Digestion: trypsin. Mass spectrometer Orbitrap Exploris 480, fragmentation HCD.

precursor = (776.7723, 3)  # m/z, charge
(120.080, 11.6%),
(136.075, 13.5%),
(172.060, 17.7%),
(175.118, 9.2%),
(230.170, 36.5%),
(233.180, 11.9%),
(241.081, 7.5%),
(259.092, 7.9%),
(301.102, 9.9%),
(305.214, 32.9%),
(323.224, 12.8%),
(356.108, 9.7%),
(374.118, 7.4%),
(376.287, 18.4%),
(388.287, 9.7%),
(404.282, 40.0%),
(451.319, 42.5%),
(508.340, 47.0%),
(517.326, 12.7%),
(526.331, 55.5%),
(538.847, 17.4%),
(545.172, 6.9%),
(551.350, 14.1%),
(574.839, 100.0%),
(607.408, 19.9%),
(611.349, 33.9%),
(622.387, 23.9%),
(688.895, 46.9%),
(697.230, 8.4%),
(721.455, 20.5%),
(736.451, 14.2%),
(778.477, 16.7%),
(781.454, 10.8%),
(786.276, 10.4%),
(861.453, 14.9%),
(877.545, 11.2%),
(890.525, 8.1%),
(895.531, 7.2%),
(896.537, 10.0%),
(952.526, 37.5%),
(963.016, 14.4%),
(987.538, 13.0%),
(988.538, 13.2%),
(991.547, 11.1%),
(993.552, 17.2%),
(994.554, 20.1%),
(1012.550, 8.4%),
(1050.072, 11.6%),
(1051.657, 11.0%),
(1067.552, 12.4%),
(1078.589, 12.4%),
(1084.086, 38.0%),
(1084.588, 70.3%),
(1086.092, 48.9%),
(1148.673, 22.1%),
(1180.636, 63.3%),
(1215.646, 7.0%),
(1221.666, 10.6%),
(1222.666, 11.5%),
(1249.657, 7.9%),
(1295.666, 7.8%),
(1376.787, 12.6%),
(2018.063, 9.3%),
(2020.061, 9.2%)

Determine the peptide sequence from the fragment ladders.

The 3+ precursor at m/z 776.7723 corresponds to a neutral mass of 2327.295 Da.

y series, C-terminal end first, starting from the mass of water plus a proton (19.018):
y1 451.319: +432.301 = K(+304.21)
y2 508.340: +57.021 = G
y3 607.408: +99.068 = V
y4 736.451: +129.043 = E
y6 952.526: +216.075 = tentatively D + T, or E + S, order unknown
y7 1067.552: +115.026 = D
y8 1180.636: +113.084 = L/I
y9 1295.666: +115.030 = maybe D
Interval from the last y ion to the full peptide (MH+): 1032.64 = unidentified residues

b series from the N-terminal end, starting value H+ (1.007):
b1 404.282: +403.275 = V with the terminal +304.21
b2 551.350: +147.068 = F
b3 622.387: +71.037 = A
b4 721.455: +99.068 = V
b5 778.477: +57.022 = G
b6 877.545: +99.068 = V
b8 1148.673: +271.128 = tentatively D + R, order unknown
b10 1376.787: +228.114 = tentatively D + L/I, or E + V, order unknown

Given the precursor mass, the b ion at 877.545 and the y ion at 1295.666 break bonds that are 156.10 apart: R

These singly charged ions give only part of the sequence: (+304.21)-VFAVGVR{115.030}LD{216.075}EVGK(+304.21). Leu and Ile weigh the same, so both are written L.

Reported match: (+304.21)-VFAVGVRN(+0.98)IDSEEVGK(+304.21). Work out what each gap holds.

N(+0.98) weighs 115.027, for the gap of 115.030.
SE weighs 216.075, for the gap of 216.075.
The peptide's calculated mass is 2327.298 Da.

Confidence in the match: 99%
Fragment annotation: Imm-F at 120.080, int. EE-H2O at 241.081, int. EE at 259.092, cleaved tag at 305.214, a1 at 376.287, b1 at 404.282, y1 at 451.319, y2 at 508.340, b7++ at 517.326, b2 at 551.350, b8++ at 574.839, y3 at 607.408, b3 at 622.387, b10++ at 688.895, b4 at 721.455, y4 at 736.451, b5 at 778.477, b13++ at 861.453, b6 at 877.545, y6 at 952.526, y15++ at 963.016, y7 at 1067.552, b8 at 1148.673, y8 at 1180.636, y9 at 1295.666, b10 at 1376.787